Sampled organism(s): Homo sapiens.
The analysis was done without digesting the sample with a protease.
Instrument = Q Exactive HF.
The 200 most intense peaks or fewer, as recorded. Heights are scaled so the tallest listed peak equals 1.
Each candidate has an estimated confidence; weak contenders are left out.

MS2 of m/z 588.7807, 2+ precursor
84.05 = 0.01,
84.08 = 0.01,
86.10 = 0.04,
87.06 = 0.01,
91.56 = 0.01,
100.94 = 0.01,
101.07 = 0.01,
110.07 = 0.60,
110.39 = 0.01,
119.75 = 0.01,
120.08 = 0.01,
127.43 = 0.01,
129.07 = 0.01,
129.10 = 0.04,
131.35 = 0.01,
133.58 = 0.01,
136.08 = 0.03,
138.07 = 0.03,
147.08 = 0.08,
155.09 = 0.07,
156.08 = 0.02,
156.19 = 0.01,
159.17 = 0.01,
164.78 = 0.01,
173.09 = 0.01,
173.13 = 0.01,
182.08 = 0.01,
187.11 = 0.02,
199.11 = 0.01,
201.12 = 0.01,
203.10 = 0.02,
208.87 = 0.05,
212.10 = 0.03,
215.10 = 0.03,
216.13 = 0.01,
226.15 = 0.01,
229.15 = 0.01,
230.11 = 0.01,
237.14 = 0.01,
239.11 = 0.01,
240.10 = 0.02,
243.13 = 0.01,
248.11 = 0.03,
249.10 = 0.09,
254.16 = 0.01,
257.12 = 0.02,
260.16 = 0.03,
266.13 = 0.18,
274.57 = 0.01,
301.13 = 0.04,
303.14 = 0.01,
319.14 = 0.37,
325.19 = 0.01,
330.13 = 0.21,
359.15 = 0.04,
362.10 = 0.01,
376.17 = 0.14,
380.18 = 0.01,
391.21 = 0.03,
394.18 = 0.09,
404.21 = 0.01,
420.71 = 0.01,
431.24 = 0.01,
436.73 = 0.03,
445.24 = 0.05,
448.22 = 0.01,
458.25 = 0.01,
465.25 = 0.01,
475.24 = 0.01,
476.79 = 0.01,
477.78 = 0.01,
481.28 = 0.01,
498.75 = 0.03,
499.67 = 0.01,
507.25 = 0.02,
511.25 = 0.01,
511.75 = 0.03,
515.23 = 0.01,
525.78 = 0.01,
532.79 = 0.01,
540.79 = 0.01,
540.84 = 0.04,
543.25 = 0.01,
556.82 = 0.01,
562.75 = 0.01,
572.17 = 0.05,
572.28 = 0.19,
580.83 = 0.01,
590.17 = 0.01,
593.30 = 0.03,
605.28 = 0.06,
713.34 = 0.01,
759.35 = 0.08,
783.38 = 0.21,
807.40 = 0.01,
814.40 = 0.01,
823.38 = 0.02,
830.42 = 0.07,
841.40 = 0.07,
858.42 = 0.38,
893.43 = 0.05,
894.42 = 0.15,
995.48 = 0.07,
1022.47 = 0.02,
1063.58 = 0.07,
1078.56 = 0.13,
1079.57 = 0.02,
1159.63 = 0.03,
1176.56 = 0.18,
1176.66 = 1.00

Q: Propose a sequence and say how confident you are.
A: HQQPNPGVHY
How sure: firm

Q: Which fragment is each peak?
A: Imm-Q-NH3 at 84.05; Imm-N at 87.06; Imm-Q at 101.07; Imm-H at 110.07; Imm-Y at 136.08; y1 at 182.08; int(PN) at 212.10; int(VH) at 237.14; b2-H2O at 248.11; b2-NH3 at 249.10; int(QQ) at 257.12; b2 at 266.13; y2-H2O at 301.13; b5^2 at 303.14; y2 at 319.14; b3-H2O at 376.17; b7^2 at 380.18; int(PGVH) at 391.21; b3 at 394.18; b8-H2O^2 at 420.71; int(PNPGV) at 465.25; y5 at 572.28; b5 at 605.28; b7 at 759.35; y7 at 783.38; a8 at 830.42; b8-NH3 at 841.40; b8 at 858.42; y8-NH3 at 894.42; b9 at 995.48; y9-NH3 at 1022.47; p at 1176.56

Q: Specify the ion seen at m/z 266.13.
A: The identity of the m/z 266.13 peak is b2: the first 2 residues (HQ), charge 1+.

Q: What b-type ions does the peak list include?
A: b2, b3, b5, b7, b8 and b9.